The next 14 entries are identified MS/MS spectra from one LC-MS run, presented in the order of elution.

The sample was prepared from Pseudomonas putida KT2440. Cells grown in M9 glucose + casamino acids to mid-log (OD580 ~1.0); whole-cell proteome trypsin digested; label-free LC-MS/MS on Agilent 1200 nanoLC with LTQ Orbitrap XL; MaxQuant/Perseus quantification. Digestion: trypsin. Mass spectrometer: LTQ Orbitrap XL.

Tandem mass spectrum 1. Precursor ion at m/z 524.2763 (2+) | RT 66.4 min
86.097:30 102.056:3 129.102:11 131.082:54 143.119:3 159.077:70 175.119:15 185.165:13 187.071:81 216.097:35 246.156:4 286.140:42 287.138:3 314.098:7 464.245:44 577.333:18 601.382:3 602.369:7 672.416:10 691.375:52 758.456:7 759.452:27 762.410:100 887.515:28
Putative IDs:
  DAVANITTSR, very strong
Mass error: +2.3 ppm
Cleavages seen: 6 of 9
Protein match: Methyl-accepting chemotaxis protein McpS (mcpS, Q88E10)
Protein positions: 245-254
Peaks accounted for: 86.097 (immonium L/I) | 159.077 (a2) | 175.119 (y1) | 187.071 (b2) | 286.140 (b3) | 464.245 (y4) | 577.333 (y5) | 691.375 (y6) | 762.410 (y7)

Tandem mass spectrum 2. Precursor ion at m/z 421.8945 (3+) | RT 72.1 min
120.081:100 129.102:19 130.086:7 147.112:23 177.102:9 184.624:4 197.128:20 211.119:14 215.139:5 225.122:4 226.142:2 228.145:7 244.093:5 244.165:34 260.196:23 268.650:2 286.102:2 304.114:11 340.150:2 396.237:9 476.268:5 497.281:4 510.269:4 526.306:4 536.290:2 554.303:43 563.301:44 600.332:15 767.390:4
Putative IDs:
  ARPATGFSTDLK, very strong
Mass error: -0.2 ppm
Cleavages seen: 8 of 11
Protein match: ATP phosphoribosyltransferase regulatory subunit (hisZ, Q88DD7)
Protein positions: 308-319
Peaks accounted for: 120.081 (immonium F) | 129.102 (y1-H2O) | 130.086 (y1-NH3) | 147.112 (y1) | 211.119 (b2-NH3) | 228.145 (b2) | 260.196 (y2) | 268.650 (b6-H2O++) | 286.102 (internal-STD-H2O) | 304.114 (internal-STD) | 396.237 (b4) | 476.268 (y4) | 497.281 (b5) | 526.306 (a6) | 536.290 (b6-H2O) | 554.303 (b6) | 563.301 (y5) | 767.390 (y7)

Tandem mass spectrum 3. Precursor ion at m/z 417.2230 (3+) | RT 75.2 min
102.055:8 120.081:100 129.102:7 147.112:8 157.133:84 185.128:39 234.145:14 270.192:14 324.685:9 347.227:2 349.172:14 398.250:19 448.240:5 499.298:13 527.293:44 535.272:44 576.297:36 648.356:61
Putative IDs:
  RLQEFGGDISK, very strong
Mass error: +0.7 ppm
Cleavages seen: 7 of 10
Protein match: Protein kinase (yeaG, Q88QU0)
Protein positions: 179-189
Peaks accounted for: 102.055 (immonium E) | 120.081 (immonium F) | 129.102 (y1-H2O) | 147.112 (y1) | 234.145 (y2) | 270.192 (b2) | 347.227 (y3) | 398.250 (b3) | 499.298 (a4) | 527.293 (b4) | 576.297 (y6)

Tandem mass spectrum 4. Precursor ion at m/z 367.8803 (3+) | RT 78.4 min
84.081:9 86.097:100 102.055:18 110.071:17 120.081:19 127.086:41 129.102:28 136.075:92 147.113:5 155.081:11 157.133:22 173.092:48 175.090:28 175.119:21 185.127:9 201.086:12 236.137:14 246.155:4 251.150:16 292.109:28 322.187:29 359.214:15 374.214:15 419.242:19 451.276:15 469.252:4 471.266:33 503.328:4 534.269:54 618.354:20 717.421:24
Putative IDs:
  AEALVDKLSR, very strong
Mass error: +0.1 ppm
Cleavages seen: 5 of 9
Protein match: Polyhydroxyalkanoic acid system protein (PP_5010, Q88D18)
Protein positions: 41-50
Peaks accounted for: 84.081 (immonium K-NH3) | 86.097 (immonium L/I) | 102.055 (immonium E) | 173.092 (a2) | 175.119 (y1) | 201.086 (b2) | 359.214 (y6++) | 451.276 (y8++) | 503.328 (y4) | 618.354 (y5) | 717.421 (y6)
Another precursor seems to contribute: LHAFYPQAR (3+), giving 246.155 (y2) | 251.150 (b2) | 322.187 (b3) | 374.214 (y3) | 469.252 (b4) | 471.266 (y4)

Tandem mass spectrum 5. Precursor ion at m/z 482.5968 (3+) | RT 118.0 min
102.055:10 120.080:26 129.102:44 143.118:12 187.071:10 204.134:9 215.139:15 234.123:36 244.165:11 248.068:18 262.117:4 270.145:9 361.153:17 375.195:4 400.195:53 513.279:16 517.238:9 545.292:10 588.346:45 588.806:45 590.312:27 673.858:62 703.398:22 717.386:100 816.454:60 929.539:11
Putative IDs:
  VGISC[Carbamidomethyl]LVESTRPK, very strong
Mass error: -1.5 ppm
Cleavages seen: 8 of 12
Protein match: Type I restriction-modification system, S subunit (hsdS, Q88DS7)
Protein positions: 458-470
Peaks accounted for: 102.055 (immonium E) | 129.102 (a2) | 244.165 (y2) | 248.068 (internal-SC[Carbamidomethyl]) | 361.153 (internal-ISC[Carbamidomethyl]) | 517.238 (b5) | 545.292 (y9++) | 588.346 (y5) | 588.806 (y10++) | 673.858 (y12++) | 717.386 (y6) | 816.454 (y7) | 929.539 (y8)

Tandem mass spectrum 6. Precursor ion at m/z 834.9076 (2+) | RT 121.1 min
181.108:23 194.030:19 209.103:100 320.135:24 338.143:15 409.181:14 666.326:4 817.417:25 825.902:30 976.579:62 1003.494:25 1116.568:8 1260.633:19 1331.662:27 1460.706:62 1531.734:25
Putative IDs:
  HAEAGSLWANAGEISR, strong
Mass error: -0.6 ppm
Cleavages seen: 7 of 15
Peaks accounted for: 181.108 (a2) | 209.103 (b2) | 320.135 (b3-H2O) | 338.143 (b3) | 409.181 (b4) | 666.326 (b7) | 817.417 (y8) | 825.902 (prec-H2O++) | 1003.494 (y9) | 1116.568 (y10) | 1260.633 (y12) | 1331.662 (y13) | 1460.706 (y14) | 1531.734 (y15)

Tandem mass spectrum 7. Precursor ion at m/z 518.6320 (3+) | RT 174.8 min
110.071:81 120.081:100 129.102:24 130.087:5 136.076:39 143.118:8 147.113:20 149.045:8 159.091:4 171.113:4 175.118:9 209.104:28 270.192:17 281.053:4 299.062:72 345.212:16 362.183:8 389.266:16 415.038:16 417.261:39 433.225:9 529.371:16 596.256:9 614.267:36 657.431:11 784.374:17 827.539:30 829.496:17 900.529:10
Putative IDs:
  HNGASFLGLQGIVIK, strong
Mass error: +1.0 ppm
Cleavages seen: 6 of 14
Protein match: Phosphate acyltransferase (plsX, Q88LL8)
Protein positions: 284-298
Peaks accounted for: 110.071 (immonium H) | 120.081 (immonium F) | 129.102 (y1-H2O) | 130.087 (y1-NH3) | 143.118 (internal-LG-CO) | 147.113 (y1) | 171.113 (internal-LG) | 529.371 (y5) | 596.256 (b6-H2O) | 614.267 (b6) | 657.431 (y6) | 784.374 (b8) | 827.539 (y8)

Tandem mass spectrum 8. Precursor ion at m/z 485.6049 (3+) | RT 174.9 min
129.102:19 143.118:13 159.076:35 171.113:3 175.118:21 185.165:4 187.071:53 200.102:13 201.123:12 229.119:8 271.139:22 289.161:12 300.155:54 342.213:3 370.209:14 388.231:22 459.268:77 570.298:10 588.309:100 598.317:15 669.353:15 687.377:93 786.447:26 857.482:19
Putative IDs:
  DALVGAAAVVEAVNR, very strong
Mass error: +2.7 ppm
Cleavages seen: 10 of 14
Protein match: N-carbamoyl-beta-alanine amidohydrolase/allantoine amidohydrolase 2 (hyuC, Q88FQ3)
Protein positions: 246-260
Peaks accounted for: 143.118 (internal-AV-CO) | 159.076 (a2) | 171.113 (internal-AV) | 175.118 (y1) | 187.071 (b2) | 200.102 (internal-GAA) | 201.123 (internal-VE-CO) | 229.119 (internal-VE) | 271.139 (internal-GAAA) | 289.161 (y2) | 300.155 (b3) | 388.231 (y3) | 459.268 (y4) | 570.298 (y5-H2O) | 588.309 (y5) | 598.317 (b7) | 669.353 (b8) | 687.377 (y6) | 786.447 (y7) | 857.482 (y8)

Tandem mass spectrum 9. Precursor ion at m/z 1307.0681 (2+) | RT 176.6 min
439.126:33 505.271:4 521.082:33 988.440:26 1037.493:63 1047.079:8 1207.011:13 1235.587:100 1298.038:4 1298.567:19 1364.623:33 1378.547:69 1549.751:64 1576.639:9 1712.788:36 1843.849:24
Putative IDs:
  TVC[Carbamidomethyl]YDMMYGKEPTPFC[Carbamidomethyl]QWATK, strong
Mass error: +0.3 ppm
Cleavages seen: 8 of 20
Protein match: Shikimate dehydrogenase (NADP(+)) (aroE, Q88RQ5)
Protein positions: 209-229
Peaks accounted for: 439.126 (internal-C[Carbamidomethyl]YD) | 505.271 (y4) | 1037.493 (y8) | 1207.011 (y19++) | 1235.587 (y10) | 1298.038 (prec-H2O++) | 1298.567 (prec-NH3++) | 1364.623 (y11) | 1378.547 (b11) | 1549.751 (y13) | 1576.639 (b13) | 1712.788 (y14) | 1843.849 (y15)

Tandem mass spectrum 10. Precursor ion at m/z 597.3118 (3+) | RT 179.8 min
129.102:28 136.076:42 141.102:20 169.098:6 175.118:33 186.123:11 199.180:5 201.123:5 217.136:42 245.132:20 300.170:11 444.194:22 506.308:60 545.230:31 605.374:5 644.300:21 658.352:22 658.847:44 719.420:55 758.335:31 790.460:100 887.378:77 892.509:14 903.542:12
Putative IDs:
  ERGSDVNEIANVFLAR, very strong
Mass error: +1.0 ppm
Cleavages seen: 9 of 15
Protein match: Alginate biosynthesis transcriptional regulatory protein AlgB (PP_4696, Q88DX2)
Protein positions: 325-340
Peaks accounted for: 175.118 (y1) | 444.194 (b8++) | 506.308 (y4) | 545.230 (b5) | 605.374 (y5) | 644.300 (b6) | 719.420 (y6) | 758.335 (b7) | 790.460 (y7) | 887.378 (b8) | 903.542 (y8)

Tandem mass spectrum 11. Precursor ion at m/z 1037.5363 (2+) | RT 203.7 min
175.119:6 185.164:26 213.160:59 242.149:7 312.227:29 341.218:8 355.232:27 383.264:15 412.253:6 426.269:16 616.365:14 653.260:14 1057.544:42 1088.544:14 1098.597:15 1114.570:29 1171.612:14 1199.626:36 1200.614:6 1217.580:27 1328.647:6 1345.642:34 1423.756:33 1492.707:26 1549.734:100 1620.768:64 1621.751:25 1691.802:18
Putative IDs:
  IVVAAAGFQEEDLDLQVEK, very strong
Mass error: -2.4 ppm
Cleavages seen: 10 of 18
Protein match: Small heat shock protein IbpA (ibpA, Q88LF1)
Protein positions: 53-71
Peaks accounted for: 185.164 (a2) | 213.160 (b2) | 242.149 (internal-LQ) | 312.227 (b3) | 341.218 (internal-LQV) | 383.264 (b4) | 616.365 (y5) | 1088.544 (y9) | 1217.580 (y10) | 1345.642 (y11) | 1492.707 (y12) | 1549.734 (y13) | 1620.768 (y14) | 1691.802 (y15)

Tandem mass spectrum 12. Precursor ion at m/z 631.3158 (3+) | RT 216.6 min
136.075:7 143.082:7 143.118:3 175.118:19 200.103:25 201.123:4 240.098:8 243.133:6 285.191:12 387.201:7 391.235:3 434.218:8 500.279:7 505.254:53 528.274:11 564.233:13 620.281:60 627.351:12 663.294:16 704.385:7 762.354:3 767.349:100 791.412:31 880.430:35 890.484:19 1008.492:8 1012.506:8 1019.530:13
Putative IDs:
  AAGLSGAVEQQLFDAMQR, very strong
Mass error: -0.1 ppm
Cleavages seen: 11 of 17
Protein match: ATP phosphoribosyltransferase regulatory subunit (hisZ, Q88DD7)
Protein positions: 175-192
Peaks accounted for: 143.082 (b2) | 175.118 (y1) | 200.103 (b3) | 201.123 (internal-LS) | 434.218 (y3) | 500.279 (a7) | 505.254 (y4) | 528.274 (b7) | 620.281 (y5) | 627.351 (b8) | 767.349 (y6) | 880.430 (y7) | 1008.492 (y8) | 1012.506 (b11)

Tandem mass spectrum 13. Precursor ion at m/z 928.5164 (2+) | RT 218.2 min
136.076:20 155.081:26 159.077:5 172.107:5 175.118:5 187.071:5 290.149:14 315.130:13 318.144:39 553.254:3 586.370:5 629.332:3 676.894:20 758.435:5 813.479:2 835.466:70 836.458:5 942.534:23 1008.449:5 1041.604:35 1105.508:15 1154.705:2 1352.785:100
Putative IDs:
  SVPGYPTIVENLGVLAAR, very strong
Mass error: -1.1 ppm
Cleavages seen: 9 of 17
Protein match: Carboxy-S-adenosyl-L-methionine synthase (cmoA, Q88MX7)
Protein positions: 36-53
Peaks accounted for: 136.076 (immonium Y) | 155.081 (internal-PG) | 175.118 (y1) | 318.144 (internal-PGY) | 586.370 (y6) | 629.332 (internal-PGYPTI) | 676.894 (y13++) | 758.435 (y14++) | 813.479 (y8) | 835.466 (y16++) | 942.534 (y9) | 1041.604 (y10) | 1154.705 (y11) | 1352.785 (y13)

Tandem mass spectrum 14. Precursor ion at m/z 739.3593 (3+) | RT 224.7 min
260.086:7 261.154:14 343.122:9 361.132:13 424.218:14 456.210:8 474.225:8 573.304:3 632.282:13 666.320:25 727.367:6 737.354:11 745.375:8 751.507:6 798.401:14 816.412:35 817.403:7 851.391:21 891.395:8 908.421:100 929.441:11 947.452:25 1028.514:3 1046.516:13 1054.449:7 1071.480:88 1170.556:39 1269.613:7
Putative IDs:
  SGDTLSAIAMVVYGNANQYNK, very strong
Mass error: -0.8 ppm
Cleavages seen: 15 of 20
Protein match: Potassium binding protein Kbp (ygaU, Q88R76)
Protein positions: 101-121
Peaks accounted for: 260.086 (b3) | 261.154 (y2) | 343.122 (b4-H2O) | 361.132 (b4) | 424.218 (y3) | 456.210 (b5-H2O) | 474.225 (b5) | 632.282 (b7) | 666.320 (y5) | 727.367 (b8-H2O) | 737.354 (y6) | 745.375 (b8) | 798.401 (b9-H2O) | 816.412 (b9) | 851.391 (y7) | 891.395 (y8-NH3) | 908.421 (y8) | 929.441 (b10-H2O) | 947.452 (b10) | 1028.514 (b11-H2O) | 1046.516 (b11) | 1054.449 (y9-NH3) | 1071.480 (y9) | 1170.556 (y10) | 1269.613 (y11)